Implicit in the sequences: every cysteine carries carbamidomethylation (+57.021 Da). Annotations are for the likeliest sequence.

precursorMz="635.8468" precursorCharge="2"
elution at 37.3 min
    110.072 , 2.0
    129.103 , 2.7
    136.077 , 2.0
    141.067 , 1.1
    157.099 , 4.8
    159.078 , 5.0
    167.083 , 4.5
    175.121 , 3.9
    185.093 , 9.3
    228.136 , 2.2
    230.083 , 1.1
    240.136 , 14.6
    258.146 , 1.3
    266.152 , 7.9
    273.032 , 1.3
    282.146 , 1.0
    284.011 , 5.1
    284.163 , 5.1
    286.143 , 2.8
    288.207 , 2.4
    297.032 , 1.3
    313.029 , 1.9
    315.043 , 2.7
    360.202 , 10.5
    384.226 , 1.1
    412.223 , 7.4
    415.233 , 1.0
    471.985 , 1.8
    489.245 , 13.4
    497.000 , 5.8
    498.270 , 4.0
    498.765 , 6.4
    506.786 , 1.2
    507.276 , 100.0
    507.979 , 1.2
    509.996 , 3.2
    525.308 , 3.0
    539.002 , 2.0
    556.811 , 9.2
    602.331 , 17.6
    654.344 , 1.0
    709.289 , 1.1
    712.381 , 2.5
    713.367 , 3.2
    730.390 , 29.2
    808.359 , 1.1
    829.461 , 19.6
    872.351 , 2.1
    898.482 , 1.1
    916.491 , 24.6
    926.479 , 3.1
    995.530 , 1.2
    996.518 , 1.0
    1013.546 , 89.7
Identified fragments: y1 +R 175.121, y3 +GQ 360.202, y4 +Q(deam) 489.245, y5 +I 602.331, y6 +Q 730.390, y7 +V 829.461, y7 2+ 415.233, y8 +S 916.491, y9 +P 1013.546, y9 2+ 507.276, y10 2+ +V 556.811, b2 +AS 159.078, b3 +V 258.146, y6-NH3 713.367, y8-H2O 898.482, y9-H2O 995.530, y9-NH3 996.518, y9-H2O 2+ 498.270, y9-NH3 2+ 498.765, b2-H2O 141.067, b3-H2O 240.136, int. PS-CO 157.099, int. PS-H2O 167.083, int. PS 185.093, int. VQ 228.136, int. SVP-H2O 266.152, int. SVP 284.163, int. PSVQ 412.223, int. PSVQI 525.308
Plausible peptides:
1. ASVPSVQIQ(deam)GQR	0.98
PTMs: deamidation on Q9 | Elemental formula: C53H91N17O19 | Calculated monoisotopic mass: 1269.6677 Da | Mass error: +8.9 ppm | Explained intensity: 88% | Backbone bonds with an ion: 9 of 11 | Protein: Transcriptional repressor p66-alpha (GATAD2A, Q86YP4) | Protein's organism: Homo sapiens

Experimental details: Origin (species): Homo sapiens. Proteins were cut into peptides with trypsin. The spectra were recorded with HCD fragmentation.